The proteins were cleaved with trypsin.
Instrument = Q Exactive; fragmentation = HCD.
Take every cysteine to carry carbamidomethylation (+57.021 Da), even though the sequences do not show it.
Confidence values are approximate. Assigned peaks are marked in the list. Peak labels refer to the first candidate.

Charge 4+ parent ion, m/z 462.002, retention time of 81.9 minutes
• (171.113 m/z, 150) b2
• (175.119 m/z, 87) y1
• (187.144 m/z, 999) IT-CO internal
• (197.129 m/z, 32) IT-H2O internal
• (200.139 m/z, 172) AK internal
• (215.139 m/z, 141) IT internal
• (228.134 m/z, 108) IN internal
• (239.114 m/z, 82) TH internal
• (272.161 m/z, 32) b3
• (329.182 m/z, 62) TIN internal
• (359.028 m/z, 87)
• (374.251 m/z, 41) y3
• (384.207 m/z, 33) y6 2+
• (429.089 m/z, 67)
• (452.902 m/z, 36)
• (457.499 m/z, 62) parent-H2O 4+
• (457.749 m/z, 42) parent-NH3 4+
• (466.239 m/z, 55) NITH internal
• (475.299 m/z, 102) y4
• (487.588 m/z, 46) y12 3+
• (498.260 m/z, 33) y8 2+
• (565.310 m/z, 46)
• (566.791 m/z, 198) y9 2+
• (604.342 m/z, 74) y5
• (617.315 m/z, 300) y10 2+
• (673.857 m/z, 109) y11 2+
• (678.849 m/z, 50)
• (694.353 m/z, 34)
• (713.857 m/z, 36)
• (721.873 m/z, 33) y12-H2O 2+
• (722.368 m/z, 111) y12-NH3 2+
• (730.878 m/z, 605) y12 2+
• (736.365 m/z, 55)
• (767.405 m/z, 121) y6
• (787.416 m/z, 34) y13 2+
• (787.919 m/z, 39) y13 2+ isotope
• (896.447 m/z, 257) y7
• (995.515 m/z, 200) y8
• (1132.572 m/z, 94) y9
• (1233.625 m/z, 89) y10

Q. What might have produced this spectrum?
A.
1. GITINITHVEYETAKR: 0.99